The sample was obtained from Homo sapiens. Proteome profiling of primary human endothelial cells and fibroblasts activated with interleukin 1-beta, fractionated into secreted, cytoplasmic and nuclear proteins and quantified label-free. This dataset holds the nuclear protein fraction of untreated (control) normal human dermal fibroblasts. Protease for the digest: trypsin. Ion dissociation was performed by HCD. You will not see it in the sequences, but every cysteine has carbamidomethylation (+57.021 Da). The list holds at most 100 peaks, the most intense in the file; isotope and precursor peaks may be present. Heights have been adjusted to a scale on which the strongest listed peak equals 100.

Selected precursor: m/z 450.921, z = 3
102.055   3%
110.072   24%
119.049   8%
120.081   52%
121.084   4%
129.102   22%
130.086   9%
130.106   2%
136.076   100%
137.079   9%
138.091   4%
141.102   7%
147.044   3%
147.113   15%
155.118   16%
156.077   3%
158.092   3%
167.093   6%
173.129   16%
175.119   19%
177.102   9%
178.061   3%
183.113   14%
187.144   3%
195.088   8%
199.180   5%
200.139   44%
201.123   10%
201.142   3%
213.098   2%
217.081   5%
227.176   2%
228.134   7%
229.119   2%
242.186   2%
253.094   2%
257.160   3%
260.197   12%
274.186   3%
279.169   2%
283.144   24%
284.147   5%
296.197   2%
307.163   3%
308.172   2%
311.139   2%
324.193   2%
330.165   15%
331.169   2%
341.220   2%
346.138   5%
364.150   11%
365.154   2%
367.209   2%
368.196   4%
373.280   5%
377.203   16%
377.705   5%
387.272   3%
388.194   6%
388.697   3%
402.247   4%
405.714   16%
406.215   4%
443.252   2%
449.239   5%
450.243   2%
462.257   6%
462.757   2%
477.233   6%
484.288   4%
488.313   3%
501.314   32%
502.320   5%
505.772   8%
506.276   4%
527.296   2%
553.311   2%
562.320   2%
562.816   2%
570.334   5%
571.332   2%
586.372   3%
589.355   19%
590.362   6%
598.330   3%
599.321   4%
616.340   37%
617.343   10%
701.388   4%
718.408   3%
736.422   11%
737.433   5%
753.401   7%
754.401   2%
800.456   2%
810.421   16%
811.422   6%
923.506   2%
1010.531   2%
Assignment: NLLSLGHN[Deamidated]NIVR - firm, 98%
Monoisotopic mass: 1349.7415 Da
Source protein: Cleavage stimulation factor subunit 1 (CSTF1, Q05048)
Protein positions: 390-401
Organism: Homo sapiens
Residues whose order the peaks leave open: N1-L2
Fragment matches: [(110.072, "imm. H"), (158.092, "y1-NH3+"), (175.119, "y1+"), (200.139, "a2+"), (201.142, "a2+ 13C"), (228.134, "b2+"), (257.160, "y2-NH3+"), (274.186, "y2+"), (308.172, "internal LGH"), (324.193, "b3-NH3+"), (341.220, "b3+"), (377.203, "y6++"), (377.705, "y6++ 13C"), (387.272, "y3+"), (405.714, "y7++"), (406.215, "y7++ 13C"), (462.257, "y8++"), (462.757, "y8++ 13C"), (484.288, "y4-NH3+"), (501.314, "y4+"), (502.320, "y4+ 13C"), (505.772, "y9++"), (506.276, "y9++ 13C"), (553.311, "y10-H2O++"), (562.320, "y10++"), (616.340, "y5+"), (617.343, "y5+ 13C"), (753.401, "y6+"), (754.401, "y6+ 13C"), (810.421, "y7+"), (811.422, "y7+ 13C"), (923.506, "y8+"), (1010.531, "y9+")]